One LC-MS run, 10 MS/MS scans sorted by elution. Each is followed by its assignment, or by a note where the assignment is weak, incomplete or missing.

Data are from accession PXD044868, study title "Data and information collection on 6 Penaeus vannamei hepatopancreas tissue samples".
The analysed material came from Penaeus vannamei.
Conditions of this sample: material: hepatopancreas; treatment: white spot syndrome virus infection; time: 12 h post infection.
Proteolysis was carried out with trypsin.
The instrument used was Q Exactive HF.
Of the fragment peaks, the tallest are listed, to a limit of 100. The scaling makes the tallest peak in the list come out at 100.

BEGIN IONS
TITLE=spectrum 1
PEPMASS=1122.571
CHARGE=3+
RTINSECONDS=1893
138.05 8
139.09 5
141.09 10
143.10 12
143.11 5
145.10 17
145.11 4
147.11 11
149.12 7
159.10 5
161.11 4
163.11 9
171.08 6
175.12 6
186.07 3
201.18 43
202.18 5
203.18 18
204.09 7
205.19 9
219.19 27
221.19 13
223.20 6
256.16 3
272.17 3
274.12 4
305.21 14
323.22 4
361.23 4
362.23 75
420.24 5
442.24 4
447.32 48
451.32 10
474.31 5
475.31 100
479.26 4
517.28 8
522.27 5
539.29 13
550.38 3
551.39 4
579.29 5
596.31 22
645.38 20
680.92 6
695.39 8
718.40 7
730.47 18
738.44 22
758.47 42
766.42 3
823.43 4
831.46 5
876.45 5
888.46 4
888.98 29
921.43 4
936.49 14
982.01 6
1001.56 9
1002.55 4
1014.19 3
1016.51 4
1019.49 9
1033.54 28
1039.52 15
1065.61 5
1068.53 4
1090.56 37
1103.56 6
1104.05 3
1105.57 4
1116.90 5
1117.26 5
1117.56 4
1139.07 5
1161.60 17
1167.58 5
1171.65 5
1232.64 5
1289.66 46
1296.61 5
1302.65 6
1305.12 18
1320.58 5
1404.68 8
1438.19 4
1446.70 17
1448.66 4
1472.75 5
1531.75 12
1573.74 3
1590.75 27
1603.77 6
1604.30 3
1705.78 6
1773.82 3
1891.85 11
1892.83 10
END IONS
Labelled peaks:
* 475.31 = b2
* 362.23 = b1
* 447.32 = a2
* 1289.66 = y15
* 758.47 = b5
* 1090.56 = y12
* 1033.54 = y11
* 1590.75 = y18
* 596.31 = y6
* 738.44 = b9²⁺
* 645.38 = b4
* 730.47 = a5
* 1161.60 = y13
* 936.49 = y10
* 539.29 = y5
* 1404.68 = y16
* 695.39 = y7
* 517.28 = y11²⁺
* 718.40 = int P(+15.99)GK(+304.21)D
* 175.12 = y1
* 680.92 = b8²⁺
* 171.08 = int P(+15.99)G
* 579.29 = y6-NH3
* 831.46 = b11²⁺
* 1232.64 = y14
* 1116.90 = precursor-NH3³⁺
* 522.27 = y5-NH3
* 823.43 = y9
* 442.24 = y4
* 1016.51 = y11-NH3
* 272.17 = y2
* 766.42 = y8
* 1573.74 = y18-NH3
Match: (+304.21)-GLP(+15.99)GIP(+15.99)GK(+304.21)DGENGEDGAAGPP(+15.99)GAVGPP(+15.99)GPR
P(correct): 70%
Runners-up: none in contention
Precursor neutral mass: 3364.691 Da

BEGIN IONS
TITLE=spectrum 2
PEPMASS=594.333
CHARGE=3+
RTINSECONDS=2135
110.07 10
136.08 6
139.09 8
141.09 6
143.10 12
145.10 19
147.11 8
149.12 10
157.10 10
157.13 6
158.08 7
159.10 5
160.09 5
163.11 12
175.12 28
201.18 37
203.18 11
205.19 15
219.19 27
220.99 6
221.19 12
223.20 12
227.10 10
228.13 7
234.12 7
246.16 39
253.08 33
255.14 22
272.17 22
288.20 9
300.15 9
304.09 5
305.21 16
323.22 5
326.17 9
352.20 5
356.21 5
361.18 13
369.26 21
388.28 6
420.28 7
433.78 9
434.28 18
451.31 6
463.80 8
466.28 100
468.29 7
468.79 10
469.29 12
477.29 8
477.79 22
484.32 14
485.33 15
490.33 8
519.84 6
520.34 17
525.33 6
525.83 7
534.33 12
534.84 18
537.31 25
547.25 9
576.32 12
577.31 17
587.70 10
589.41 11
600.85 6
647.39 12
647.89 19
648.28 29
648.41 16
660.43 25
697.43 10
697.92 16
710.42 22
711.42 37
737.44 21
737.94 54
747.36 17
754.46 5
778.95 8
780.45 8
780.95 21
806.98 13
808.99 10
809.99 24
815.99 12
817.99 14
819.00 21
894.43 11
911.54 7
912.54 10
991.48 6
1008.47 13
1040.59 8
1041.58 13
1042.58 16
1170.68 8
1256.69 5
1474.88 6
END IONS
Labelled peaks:
* 246.16 = y2
* 175.12 = y1
* 660.43 = b4
* 747.36 = y7
* 361.18 = y3
* 1008.47 = y9
* 589.41 = b3
* 894.43 = y8
* 547.25 = y5
* 490.33 = b2
Match: K(+304.21)GVAINFVTADDAR
P(correct): 85%
Runners-up: none in contention
Molecular formula: C71[13C]7H129N22[15N]O24
Precursor neutral mass: 1779.977 Da
Order taken from the database: K1-G2, V8-T9, A10-D11

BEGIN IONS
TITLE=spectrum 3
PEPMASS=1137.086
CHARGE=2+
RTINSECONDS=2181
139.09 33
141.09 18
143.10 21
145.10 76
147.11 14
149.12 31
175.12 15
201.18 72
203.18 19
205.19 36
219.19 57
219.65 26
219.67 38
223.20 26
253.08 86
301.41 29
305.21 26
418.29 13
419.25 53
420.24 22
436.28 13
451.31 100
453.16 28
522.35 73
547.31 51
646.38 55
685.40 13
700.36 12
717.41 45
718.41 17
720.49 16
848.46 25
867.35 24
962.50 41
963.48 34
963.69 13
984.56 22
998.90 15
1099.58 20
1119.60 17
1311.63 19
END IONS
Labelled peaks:
* 451.31 = y1
* 522.35 = y2
* 646.38 = b3
* 419.25 = b1
* 547.31 = b2
* 717.41 = b4
* 962.50 = b6
* 848.46 = b5
* 984.56 = y6
* 1099.58 = y7
Match: (+304.21)-NQVAMNPN(+0.98)N(+0.98)TVFDAK(+304.21)
P(correct): 90%
Runners-up: (+304.21)-NQVAMNPNN(+0.98)TVFDAK(+304.21) picked at isotope +1 (prob. 5%)
A deamidated peptide is hard to tell from a heavier isotope of the unmodified one.
Molecular formula: C84[13C]14H157N25[15N]2O32S
Precursor neutral mass: 2272.157 Da
Order taken from the database: P7-N8, T10-D13

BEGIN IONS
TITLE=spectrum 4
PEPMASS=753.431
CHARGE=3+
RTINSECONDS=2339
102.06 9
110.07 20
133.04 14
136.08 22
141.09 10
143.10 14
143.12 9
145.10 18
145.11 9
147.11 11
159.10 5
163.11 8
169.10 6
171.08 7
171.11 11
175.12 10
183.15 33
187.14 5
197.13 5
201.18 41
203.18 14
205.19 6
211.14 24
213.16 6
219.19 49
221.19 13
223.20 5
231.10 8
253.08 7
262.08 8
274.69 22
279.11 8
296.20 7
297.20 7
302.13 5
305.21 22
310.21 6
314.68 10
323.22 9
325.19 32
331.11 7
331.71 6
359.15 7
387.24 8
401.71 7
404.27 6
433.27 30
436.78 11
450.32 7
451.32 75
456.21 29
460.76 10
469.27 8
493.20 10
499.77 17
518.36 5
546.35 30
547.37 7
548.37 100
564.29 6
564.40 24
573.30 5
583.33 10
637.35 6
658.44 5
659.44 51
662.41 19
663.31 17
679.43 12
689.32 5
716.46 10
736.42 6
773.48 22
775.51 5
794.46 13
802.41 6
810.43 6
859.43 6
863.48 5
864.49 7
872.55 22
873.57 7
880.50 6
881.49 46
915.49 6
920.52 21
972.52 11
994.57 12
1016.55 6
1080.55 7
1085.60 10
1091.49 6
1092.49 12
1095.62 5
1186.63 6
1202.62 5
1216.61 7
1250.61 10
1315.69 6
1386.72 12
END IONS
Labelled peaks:
* 548.37 = y2
* 451.32 = y1
* 325.19 = int PLN
* 872.55 = y5
* 274.69 = y2²⁺
* 110.07 = imm H
* 662.41 = y3
* 663.31 = b6
* 1386.72 = b13
* 436.78 = y5²⁺
* 171.11 = b2
* 972.52 = b9
* 493.20 = int PEEH
* 1085.60 = b10
* 102.06 = imm E
* 143.12 = a2
* 310.21 = int PVL
* 1315.69 = b12
* 859.43 = b8
* 331.71 = y3²⁺
* 1186.63 = b11
* 775.51 = y4
* 689.32 = int PEEHPV
Match: VAPEEHPVLLTEAPLNPK(+304.21)
P(correct): 99%
Runners-up: none in contention
Molecular formula: C96[13C]7H168N25[15N]O30
Precursor neutral mass: 2257.271 Da
Order taken from the database: V1-A2, P3-H6, P7-V8

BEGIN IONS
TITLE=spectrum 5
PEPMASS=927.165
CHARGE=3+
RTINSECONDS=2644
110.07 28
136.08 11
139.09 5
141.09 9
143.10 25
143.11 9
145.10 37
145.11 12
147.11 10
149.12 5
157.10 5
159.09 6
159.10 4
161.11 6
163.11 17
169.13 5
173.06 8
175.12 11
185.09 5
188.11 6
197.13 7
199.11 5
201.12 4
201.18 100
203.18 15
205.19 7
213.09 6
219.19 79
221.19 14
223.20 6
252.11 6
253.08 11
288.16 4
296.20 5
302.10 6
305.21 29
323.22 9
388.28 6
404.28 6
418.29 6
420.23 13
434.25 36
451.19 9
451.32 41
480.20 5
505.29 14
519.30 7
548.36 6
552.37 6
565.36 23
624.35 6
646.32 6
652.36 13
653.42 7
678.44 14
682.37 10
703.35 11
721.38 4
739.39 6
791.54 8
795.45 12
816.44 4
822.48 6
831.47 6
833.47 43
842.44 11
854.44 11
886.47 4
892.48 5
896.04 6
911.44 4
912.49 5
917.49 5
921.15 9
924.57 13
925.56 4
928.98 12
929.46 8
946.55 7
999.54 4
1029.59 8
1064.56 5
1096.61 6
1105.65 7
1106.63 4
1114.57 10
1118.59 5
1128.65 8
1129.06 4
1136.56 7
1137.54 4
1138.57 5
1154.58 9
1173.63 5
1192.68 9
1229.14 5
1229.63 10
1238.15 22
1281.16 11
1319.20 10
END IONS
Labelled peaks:
* 833.47 = y10²⁺
* 451.32 = y1
* 434.25 = b1
* 505.29 = b2
* 924.57 = y6
* 652.36 = b3
* 842.44 = b9²⁺
* 1114.57 = b7
* 921.15 = precursor-H2O³⁺
* 653.42 = y3
* 552.37 = y2
* 1096.61 = y8
* 624.35 = a3
* 739.39 = b4
* 1064.56 = y14²⁺
* 1173.63 = y16²⁺
* 999.54 = b6
* 721.38 = b4-H2O
Match: (+304.21)-EAFSLFDK(+304.21)DGDGTITTK(+304.21), carrying a sodium ion in place of a proton (+21.982 Da) at an undetermined site
P(correct): 90%
Runners-up: none in contention
Protein: Putative calmodulin (C7M84_022215, A0A423U7E7)
Precursor neutral mass: 2778.473 Da

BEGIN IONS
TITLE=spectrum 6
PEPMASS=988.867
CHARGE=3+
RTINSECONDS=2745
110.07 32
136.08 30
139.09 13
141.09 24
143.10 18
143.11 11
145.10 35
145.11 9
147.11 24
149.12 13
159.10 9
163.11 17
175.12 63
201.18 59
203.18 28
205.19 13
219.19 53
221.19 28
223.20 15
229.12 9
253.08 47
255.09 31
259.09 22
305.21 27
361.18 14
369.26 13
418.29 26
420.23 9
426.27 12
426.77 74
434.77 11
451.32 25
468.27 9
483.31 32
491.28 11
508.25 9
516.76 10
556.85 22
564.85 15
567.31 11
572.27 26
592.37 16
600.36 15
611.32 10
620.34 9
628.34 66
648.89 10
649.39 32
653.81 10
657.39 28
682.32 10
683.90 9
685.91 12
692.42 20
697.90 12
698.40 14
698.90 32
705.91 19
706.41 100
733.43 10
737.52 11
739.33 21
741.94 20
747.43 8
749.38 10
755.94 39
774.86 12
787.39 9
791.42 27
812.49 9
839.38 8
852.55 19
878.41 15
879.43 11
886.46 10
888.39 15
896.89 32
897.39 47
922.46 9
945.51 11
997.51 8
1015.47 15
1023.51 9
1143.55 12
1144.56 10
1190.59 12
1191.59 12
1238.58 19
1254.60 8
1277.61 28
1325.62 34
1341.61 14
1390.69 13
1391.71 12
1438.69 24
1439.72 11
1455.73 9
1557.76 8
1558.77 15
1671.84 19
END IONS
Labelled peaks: no assignments
Match: unknown
Precursor neutral mass: 2963.579 Da

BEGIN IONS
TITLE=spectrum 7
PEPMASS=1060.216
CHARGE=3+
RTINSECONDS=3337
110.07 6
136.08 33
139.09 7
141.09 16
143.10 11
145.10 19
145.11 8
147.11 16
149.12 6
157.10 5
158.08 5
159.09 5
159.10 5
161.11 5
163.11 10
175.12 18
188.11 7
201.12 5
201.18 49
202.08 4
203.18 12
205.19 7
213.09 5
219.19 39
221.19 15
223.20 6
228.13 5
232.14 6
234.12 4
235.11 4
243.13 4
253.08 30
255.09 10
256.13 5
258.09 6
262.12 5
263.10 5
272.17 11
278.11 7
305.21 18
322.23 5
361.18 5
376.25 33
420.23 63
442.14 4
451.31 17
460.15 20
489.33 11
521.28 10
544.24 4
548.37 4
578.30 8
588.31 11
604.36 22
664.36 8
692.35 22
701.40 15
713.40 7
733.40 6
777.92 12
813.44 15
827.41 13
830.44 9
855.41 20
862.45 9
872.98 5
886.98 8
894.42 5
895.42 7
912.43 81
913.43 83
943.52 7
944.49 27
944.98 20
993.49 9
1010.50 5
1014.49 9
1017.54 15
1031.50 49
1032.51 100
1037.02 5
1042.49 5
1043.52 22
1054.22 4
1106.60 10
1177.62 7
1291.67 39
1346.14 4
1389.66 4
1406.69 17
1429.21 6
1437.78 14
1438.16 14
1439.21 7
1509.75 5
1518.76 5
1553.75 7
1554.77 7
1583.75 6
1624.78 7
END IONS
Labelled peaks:
* 1291.67 = y12
* 376.25 = b1
* 136.08 = imm Y
* 944.49 = b11²⁺
* 604.36 = b3
* 175.12 = y1
* 1406.69 = y13
* 813.44 = b9²⁺
* 701.40 = y7
* 777.92 = b8²⁺
* 588.31 = y6
* 489.33 = b2
* 1106.60 = y10
* 993.49 = b6
* 862.45 = b5
* 830.44 = y8
* 886.98 = b10²⁺
* 713.40 = b7²⁺
* 943.52 = y9
* 1177.62 = y11
* 1553.75 = y14
* 1624.78 = y15
* 733.40 = b4
* 1429.21 = b21-H2O²⁺
* 361.18 = y3
* 1037.02 = b13²⁺
* 228.13 = int LGG
* 1054.22 = precursor-H2O³⁺
* 1389.66 = y13-NH3
Match: (+304.21)-ALDEEMK(+304.21)EAFN(+0.98)NAYLELGGLGER
P(correct): 99%
Runners-up: none in contention
Molecular formula: C125[13C]14H220N34[15N]2O46S
Precursor neutral mass: 3177.626 Da
Order taken from the database: G18-L20, G21-E22

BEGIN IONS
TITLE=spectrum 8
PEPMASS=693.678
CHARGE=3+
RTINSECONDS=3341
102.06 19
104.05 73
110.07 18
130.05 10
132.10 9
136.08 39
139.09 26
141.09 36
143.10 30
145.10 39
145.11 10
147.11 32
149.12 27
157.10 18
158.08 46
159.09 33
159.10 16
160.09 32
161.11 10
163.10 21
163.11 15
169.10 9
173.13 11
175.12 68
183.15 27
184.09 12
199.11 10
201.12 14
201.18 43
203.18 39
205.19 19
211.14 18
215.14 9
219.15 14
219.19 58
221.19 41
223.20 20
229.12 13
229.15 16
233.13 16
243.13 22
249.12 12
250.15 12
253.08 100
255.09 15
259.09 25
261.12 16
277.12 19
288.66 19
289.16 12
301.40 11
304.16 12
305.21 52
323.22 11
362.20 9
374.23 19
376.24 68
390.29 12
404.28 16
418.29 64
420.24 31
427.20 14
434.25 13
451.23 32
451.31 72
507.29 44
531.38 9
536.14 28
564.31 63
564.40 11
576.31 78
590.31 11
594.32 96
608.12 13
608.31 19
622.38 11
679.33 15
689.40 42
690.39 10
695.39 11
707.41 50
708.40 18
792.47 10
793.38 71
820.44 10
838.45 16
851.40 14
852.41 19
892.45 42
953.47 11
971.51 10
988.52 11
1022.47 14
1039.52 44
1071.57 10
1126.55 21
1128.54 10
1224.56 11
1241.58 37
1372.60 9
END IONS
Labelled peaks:
* 594.32 = b3
* 576.31 = b3-H2O
* 104.05 = imm M
* 793.38 = y6
* 376.24 = b1
* 175.12 = y1
* 564.31 = y4
* 707.41 = b4
* 1039.52 = y8
* 507.29 = b2
* 689.40 = b4-H2O
* 892.45 = y7
* 1241.58 = y10
* 451.23 = y3
* 1126.55 = y9
* 102.06 = imm E
* 838.45 = b5
* 679.33 = y5
* 304.16 = y2
* 1224.56 = y10-NH3
* 953.47 = b6
* 820.44 = b5-H2O
* 1372.60 = y11
Match: (+304.21)-AMSIMN(+0.98)SFVNDIFER
P(correct): 99%
Runners-up: none in contention
Molecular formula: C84[13C]7H143N22[15N]O28S2
Precursor neutral mass: 2078.012 Da
Order taken from the database: none

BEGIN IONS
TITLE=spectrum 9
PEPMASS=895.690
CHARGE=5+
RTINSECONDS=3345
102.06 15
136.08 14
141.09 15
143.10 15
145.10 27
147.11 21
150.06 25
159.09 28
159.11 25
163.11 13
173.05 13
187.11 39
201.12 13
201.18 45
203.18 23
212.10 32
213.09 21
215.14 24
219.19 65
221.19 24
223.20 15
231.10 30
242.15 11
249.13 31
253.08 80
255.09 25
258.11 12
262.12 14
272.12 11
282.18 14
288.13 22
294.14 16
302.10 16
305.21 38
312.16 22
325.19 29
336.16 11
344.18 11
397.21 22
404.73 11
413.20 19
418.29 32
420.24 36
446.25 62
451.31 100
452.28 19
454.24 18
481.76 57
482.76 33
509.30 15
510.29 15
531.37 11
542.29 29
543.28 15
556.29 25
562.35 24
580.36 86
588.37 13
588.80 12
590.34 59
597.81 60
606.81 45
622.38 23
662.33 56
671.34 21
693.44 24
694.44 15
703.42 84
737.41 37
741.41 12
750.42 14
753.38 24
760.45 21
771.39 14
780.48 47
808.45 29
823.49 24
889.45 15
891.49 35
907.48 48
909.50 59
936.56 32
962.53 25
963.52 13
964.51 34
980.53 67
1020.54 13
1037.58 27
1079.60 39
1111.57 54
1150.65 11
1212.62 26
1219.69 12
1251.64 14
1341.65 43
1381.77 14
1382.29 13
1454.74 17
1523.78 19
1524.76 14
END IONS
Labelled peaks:
* 451.31 = y1
* 580.36 = y2
* 980.53 = b7
* 909.50 = b6
* 780.48 = y4
* 1079.60 = b8
* 737.41 = b4
* 891.49 = b6-H2O
* 325.19 = int PNI
* 808.45 = b5
* 1037.58 = y6
* 962.53 = b7-H2O
* 562.35 = y2-H2O
* 693.44 = y3
* 622.38 = b3
* 452.28 = b1
* 1454.74 = b23-H2O²⁺
* 302.10 = int GDE
* 102.06 = imm E
* 509.30 = b2
* 510.29 = y6-H2O²⁺
* 262.12 = int GGF
* 1381.77 = y19²⁺
* 1251.64 = b10
* 1020.54 = y6-NH3
* 1219.69 = y16²⁺
* 272.12 = int VGD
* 1150.65 = y7
Match: (+304.21)-FGLDATAVGDEGGFAPNILN(+0.98)NK(+304.21)DALTLIQESIEK(+304.21)
P(correct): 35%
Runners-up: (+304.21)-FGLDATAVGDEGGFAPNILNN(+0.98)K(+304.21)DALTLIQESIEK(+304.21) (prob. 30%); (+304.21)-FGLDATAVGDEGGFAPNILNNK(+304.21)DALTLIQESIEK(+304.21) picked at isotope +1 (prob. 20%); (+304.21)-FGLDATAVGDEGGFAPN(+0.98)ILNNK(+304.21)DALTLIQESIEK(+304.21) (prob. 10%)
A deamidated peptide is hard to tell from a heavier isotope of the unmodified one.
Protein: phosphopyruvate hydratase (eno, G3GDU2)
Precursor neutral mass: 4473.414 Da

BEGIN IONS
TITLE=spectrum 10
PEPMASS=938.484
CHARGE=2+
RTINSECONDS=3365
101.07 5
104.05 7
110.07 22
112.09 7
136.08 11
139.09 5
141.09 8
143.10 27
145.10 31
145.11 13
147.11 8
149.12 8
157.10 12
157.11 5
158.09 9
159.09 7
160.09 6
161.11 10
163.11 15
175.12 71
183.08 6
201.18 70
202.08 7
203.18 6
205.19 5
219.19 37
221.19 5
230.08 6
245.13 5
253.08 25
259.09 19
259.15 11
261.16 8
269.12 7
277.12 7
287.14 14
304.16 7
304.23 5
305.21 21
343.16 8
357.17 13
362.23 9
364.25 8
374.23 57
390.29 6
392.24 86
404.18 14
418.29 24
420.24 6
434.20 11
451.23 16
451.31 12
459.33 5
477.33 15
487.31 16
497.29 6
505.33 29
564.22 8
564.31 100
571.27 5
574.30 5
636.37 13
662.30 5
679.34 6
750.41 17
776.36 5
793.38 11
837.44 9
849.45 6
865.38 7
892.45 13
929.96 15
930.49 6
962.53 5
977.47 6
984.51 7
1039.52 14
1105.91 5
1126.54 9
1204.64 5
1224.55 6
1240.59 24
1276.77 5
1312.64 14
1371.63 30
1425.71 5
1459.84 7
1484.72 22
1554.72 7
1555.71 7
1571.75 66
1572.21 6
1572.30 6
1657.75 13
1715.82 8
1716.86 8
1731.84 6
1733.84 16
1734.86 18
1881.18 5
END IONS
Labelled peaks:
* 564.31 = y4
* 392.24 = b1
* 175.12 = y1
* 1371.63 = y11
* 505.33 = b2
* 1240.59 = y10
* 1484.72 = y12
* 750.41 = b4
* 487.31 = b2-H2O
* 451.23 = y3
* 477.33 = a2
* 929.96 = precursor-NH3²⁺
* 287.14 = y2-NH3
* 1039.52 = y8
* 1312.64 = b9
* 892.45 = y7
* 636.37 = b3
* 434.20 = y3-NH3
* 793.38 = y6
* 837.44 = b5
* 158.09 = y1-NH3
* 1126.54 = y9
* 343.16 = int NDI
* 261.16 = int IF
* 364.25 = a1
* 984.51 = b6
* 202.08 = int NS
* 304.16 = y2
* 112.09 = imm R-NH3
* 277.12 = int FE
* 104.05 = imm M
* 230.08 = int ND
* 679.34 = y5
* 1425.71 = b10
* 776.36 = y6-NH3
* 662.30 = y5-NH3
* 157.11 = y1-H2O
Match: (+304.21)-SIMNSFVNDIFER
P(correct): 99%
Runners-up: none in contention
Molecular formula: C76[13C]7H130N21[15N]O25S
Precursor neutral mass: 1874.953 Da
Order taken from the database: none